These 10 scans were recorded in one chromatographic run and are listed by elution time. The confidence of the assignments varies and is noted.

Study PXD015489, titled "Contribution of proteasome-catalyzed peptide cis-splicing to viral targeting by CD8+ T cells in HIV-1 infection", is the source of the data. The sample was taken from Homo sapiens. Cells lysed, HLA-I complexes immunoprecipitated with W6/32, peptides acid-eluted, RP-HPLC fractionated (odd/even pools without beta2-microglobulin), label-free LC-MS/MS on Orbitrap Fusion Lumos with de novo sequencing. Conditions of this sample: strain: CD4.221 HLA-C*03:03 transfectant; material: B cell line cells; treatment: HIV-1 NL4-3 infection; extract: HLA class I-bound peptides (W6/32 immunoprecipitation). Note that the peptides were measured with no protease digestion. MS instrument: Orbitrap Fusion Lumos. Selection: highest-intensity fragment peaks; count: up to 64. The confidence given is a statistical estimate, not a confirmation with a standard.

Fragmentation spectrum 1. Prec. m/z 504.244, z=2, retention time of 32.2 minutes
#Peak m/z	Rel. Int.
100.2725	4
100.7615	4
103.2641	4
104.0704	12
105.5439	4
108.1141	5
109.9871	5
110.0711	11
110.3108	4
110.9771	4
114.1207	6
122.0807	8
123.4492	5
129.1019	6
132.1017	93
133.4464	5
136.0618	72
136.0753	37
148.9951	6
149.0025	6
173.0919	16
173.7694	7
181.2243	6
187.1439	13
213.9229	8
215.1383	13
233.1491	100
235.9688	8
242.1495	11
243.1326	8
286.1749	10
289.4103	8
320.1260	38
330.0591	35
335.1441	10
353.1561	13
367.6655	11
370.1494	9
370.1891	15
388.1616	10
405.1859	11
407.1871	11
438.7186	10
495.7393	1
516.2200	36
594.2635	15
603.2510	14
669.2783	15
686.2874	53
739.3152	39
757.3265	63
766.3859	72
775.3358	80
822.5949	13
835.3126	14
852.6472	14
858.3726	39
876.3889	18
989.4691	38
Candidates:
1. YSHQSTATL [probable, 95%]
Cleavages seen: 5 of 8
Precursor neutral mass: 1006.473 Da
Fragment matches:
233.1491  y2
132.1017  y1
775.3358  b7
757.3265  b7-18
686.2874  b6-18
858.3726  b8-18
136.0753  imm(Y)
516.2200  b4
876.3889  b8
173.0919  int. TA
370.1891  y7-18^2
603.2510  b5
353.1561  int. SHQ
215.1383  y2-18
110.0711  imm(H)
286.1749  y3-18
335.1441  int. SHQ-18
388.1616  b3
370.1494  b3-18

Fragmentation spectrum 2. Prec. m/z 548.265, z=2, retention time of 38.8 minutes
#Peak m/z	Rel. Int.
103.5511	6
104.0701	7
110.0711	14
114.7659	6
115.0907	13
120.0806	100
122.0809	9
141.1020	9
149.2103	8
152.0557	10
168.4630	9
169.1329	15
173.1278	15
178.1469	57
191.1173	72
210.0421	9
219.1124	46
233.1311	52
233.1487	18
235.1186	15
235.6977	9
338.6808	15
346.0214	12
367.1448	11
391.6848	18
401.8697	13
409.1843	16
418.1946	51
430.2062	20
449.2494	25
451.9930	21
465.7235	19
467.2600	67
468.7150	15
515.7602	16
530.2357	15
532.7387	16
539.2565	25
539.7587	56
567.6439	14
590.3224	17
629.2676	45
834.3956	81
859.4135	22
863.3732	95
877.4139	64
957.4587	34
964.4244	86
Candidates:
1. FASDHAPHTL [likely, 75%]
Precursor neutral mass: 1094.515 Da
Fragment matches:
120.0806  imm(F)
863.3732  b8
964.4244  b9
191.1173  a2
467.2600  y4
877.4139  y8
219.1124  b2
629.2676  b6
539.2565  p-18^2
449.2494  y4-18
430.2062  y8-18^2
465.7235  y9-18^2
233.1487  y2
235.1186  int. PH
110.0711  imm(H)

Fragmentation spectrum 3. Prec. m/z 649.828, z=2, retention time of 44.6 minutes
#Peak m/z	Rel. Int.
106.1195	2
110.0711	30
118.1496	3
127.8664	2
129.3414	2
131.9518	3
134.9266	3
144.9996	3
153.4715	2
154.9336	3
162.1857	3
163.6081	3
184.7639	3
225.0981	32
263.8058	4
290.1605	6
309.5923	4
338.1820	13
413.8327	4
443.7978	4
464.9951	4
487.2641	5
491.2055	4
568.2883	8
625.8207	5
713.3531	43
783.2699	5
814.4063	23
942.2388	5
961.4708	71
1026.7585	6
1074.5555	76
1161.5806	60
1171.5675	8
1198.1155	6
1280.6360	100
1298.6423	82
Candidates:
1. HSIFTPETNPR [confident, 98%]
Cleavages seen: 6 of 10
Precursor neutral mass: 1297.641 Da
Fragment matches:
1298.6423  p
1074.5555  y9
961.4708  y8
1161.5806  y10
713.3531  y6
225.0981  b2
110.0711  imm(H)
814.4063  y7
338.1820  b3
568.2883  b5-18
487.2641  y4

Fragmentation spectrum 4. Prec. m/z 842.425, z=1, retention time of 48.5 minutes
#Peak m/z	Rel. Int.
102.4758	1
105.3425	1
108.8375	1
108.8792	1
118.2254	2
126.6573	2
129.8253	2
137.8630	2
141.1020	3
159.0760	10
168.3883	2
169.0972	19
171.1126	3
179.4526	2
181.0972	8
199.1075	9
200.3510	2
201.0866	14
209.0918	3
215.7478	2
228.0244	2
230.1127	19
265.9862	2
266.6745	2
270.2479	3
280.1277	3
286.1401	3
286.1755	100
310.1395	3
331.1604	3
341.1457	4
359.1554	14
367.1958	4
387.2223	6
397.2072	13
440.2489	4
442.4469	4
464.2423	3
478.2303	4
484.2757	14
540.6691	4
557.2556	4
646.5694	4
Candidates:
1. SAAEPTPAV [probable, 90%]
Cleavages seen: 5 of 8
Precursor neutral mass: 841.418 Da
Fragment matches:
286.1755  y3
169.0972  int. PA
230.1127  b3
201.0866  int. AE
359.1554  b4
484.2757  y5
159.0760  b2
199.1075  int. PT
181.0972  int. PT-18
387.2223  y4
557.2556  b6
341.1457  b4-18
367.1958  int. PTPA
331.1604  a4
171.1126  y2-18
141.1020  int. PA-28

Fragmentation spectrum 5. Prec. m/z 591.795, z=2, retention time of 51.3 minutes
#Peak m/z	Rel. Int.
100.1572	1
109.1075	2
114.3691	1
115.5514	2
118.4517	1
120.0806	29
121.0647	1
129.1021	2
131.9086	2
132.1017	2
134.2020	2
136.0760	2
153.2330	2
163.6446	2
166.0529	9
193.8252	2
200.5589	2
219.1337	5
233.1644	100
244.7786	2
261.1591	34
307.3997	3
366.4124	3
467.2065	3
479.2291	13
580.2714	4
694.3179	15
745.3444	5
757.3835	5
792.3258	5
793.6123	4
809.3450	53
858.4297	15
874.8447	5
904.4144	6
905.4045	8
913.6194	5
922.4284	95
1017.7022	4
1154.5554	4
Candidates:
1. FIIDNTKGQM(ox) [confident, 98%]
Cleavages seen: 6 of 9
Precursor neutral mass: 1181.575 Da
Fragment matches:
233.1644  a2
922.4284  y8
809.3450  y7
261.1591  b2
120.0806  imm(F)
694.3179  y6
858.4297  y8-64
479.2291  y4
166.0529  y1
905.4045  y8-17
904.4144  y8-18
745.3444  y7-64
792.3258  y7-17
580.2714  y5

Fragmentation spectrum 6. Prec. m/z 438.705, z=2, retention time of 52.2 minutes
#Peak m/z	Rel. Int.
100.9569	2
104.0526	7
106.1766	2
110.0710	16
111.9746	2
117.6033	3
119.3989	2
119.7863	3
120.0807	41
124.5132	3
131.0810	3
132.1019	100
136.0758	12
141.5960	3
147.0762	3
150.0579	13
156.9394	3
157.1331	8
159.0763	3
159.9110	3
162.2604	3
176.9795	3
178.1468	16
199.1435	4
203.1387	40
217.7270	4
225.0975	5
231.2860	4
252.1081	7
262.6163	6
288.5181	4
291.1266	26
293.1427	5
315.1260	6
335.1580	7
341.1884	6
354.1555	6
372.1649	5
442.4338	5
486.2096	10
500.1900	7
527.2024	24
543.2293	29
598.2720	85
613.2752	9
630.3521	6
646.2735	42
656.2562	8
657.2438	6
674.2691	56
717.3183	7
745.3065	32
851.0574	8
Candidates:
1. FSHNGMAL [probable, 90%]
Cleavages seen: 5 of 7
Precursor neutral mass: 875.395 Da
Fragment matches:
132.1019  y1
674.2691  b6
646.2735  a6
120.0807  imm(F)
203.1387  y2
745.3065  b7
543.2293  b5
110.0710  imm(H)
486.2096  b4
656.2562  b6-18
104.0526  imm(M)
252.1081  int. HN
657.2438  b6-17
354.1555  b3-18
372.1649  b3
225.0975  int. SH

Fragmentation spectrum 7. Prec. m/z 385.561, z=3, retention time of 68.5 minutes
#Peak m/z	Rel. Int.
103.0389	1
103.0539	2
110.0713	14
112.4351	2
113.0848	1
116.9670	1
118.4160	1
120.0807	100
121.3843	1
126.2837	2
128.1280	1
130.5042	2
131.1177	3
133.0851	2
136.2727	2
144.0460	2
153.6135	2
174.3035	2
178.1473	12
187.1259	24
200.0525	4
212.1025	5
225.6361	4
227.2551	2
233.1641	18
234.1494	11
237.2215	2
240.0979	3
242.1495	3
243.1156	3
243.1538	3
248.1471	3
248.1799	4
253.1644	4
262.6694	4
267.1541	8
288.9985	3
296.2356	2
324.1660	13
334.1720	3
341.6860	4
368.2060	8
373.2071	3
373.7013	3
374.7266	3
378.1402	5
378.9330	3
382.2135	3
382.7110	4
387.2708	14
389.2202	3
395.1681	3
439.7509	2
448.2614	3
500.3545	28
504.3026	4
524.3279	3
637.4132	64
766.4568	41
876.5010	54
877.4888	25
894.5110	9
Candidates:
1. FIQEHLRVI [confident, 98%]
Cleavages seen: 6 of 8
Precursor neutral mass: 1153.661 Da
Fragment matches:
120.0807  imm(F)
637.4132  y5
876.5010  y7-18
766.4568  y6
500.3545  y4
877.4888  y7-17
233.1641  a2
387.2708  y3
110.0713  imm(H)
894.5110  y7
504.3026  y8^2
242.1495  int. IQ
389.2202  b3
374.7266  y6-18^2
395.1681  int. QEH

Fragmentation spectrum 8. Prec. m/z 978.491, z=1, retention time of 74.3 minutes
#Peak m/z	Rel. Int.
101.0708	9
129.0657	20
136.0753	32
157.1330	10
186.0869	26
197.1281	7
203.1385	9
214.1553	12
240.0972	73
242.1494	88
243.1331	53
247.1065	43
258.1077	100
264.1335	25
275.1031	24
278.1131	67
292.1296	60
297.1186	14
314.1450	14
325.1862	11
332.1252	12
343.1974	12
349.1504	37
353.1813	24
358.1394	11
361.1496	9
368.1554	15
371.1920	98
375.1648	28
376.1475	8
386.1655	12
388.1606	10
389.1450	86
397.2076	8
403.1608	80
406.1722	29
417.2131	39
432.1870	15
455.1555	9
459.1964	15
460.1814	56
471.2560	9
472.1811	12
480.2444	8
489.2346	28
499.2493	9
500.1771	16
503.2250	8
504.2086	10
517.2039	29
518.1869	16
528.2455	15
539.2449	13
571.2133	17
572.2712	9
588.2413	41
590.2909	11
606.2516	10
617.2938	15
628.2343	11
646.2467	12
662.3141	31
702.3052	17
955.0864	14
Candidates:
1. GAIEQYNAL [probable, 90%]
Cleavages seen: 6 of 8
Precursor neutral mass: 977.484 Da
Fragment matches:
371.1920  b4
242.1494  b3
349.1504  int. YNA
136.0753  imm(Y)
662.3141  b6
406.1722  int. QYN
353.1813  b4-18
129.0657  b2
214.1553  a3
343.1974  a4
101.0708  a2
471.2560  a5
203.1385  y2
499.2493  b5
480.2444  y4

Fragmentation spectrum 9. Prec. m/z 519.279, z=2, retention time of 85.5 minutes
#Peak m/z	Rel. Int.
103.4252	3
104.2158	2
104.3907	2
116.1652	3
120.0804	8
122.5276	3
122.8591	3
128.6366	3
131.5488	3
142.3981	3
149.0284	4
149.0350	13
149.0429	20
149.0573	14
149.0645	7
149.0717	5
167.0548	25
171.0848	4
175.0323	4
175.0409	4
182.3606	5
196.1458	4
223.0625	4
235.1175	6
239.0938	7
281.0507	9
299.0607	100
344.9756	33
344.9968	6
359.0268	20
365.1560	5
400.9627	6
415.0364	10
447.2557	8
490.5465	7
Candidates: no confident match
Precursor neutral mass: 1036.543 Da

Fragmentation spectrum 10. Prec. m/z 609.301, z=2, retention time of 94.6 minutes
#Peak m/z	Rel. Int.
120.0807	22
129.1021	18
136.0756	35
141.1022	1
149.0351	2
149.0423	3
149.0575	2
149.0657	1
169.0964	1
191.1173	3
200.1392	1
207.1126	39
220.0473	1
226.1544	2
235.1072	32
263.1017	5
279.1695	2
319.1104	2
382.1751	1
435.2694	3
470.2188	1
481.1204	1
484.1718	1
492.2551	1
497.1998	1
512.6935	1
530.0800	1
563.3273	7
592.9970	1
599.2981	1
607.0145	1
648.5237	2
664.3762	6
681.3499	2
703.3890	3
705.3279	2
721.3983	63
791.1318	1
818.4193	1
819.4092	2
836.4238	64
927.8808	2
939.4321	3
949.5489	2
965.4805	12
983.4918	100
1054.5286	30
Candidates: unidentified
Precursor neutral mass: 1216.587 Da